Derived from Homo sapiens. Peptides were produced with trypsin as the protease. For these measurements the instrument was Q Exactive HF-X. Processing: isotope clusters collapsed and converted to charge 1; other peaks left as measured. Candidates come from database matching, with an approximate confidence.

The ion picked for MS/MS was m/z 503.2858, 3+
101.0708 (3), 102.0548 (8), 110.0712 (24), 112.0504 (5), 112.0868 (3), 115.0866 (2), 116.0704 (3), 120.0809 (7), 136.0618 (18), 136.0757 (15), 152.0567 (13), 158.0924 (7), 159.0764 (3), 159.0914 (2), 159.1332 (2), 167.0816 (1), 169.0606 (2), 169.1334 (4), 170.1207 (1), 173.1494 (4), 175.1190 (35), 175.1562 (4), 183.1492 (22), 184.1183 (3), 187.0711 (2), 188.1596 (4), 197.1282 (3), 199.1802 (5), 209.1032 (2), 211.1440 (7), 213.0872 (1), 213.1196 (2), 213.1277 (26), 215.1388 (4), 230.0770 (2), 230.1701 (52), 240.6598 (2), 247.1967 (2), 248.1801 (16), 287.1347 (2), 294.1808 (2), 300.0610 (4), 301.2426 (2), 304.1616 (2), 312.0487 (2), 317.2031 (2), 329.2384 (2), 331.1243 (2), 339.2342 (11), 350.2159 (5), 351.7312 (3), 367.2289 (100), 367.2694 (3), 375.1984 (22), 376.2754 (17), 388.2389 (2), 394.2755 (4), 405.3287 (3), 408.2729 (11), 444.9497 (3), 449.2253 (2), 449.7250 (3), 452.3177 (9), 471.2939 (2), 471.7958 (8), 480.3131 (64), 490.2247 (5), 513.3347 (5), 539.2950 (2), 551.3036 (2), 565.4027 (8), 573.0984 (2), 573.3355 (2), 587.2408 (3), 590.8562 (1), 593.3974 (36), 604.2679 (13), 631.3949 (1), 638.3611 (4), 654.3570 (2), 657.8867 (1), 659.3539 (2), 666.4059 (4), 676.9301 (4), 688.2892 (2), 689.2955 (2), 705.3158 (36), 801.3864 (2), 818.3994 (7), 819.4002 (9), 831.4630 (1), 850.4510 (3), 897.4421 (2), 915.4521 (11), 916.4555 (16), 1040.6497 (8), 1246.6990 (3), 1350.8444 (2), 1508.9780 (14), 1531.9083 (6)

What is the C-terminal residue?
R (arginine).

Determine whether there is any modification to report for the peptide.
Yes - a TMT 6/10/11-plex tag on the N-terminus.

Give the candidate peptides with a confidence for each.
(tmt)-HILPLTNDAER
Confidence in the match: almost certain

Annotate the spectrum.
102.0548 → Imm-E
110.0712 → Imm-H
112.0868 → Imm-R-NH3
158.0924 → y1-NH3
159.0764 → int DA-CO
175.1190 → y1
183.1492 → int LP-CO
184.1183 → b1^2
187.0711 → int DA
197.1282 → int LT-H2O
211.1440 → int LP
215.1388 → int LT
230.0770 → int ND
230.1701 → cleaved tag
240.6598 → b2^2
287.1347 → y2-NH3
304.1616 → y2
331.1243 → int TND
339.2342 → a1
367.2289 → b1
375.1984 → y3
449.2253 → y8-H2O^2
452.3177 → a2
480.3131 → b2
490.2247 → y4
565.4027 → a3
587.2408 → y5-NH3
593.3974 → b3
604.2679 → y5
688.2892 → y6-NH3
705.3158 → y6
818.3994 → y7
897.4421 → y8-H2O
915.4521 → y8

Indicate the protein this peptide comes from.
Integrin beta-6 (ITGB6, P18564), residues 212 to 222.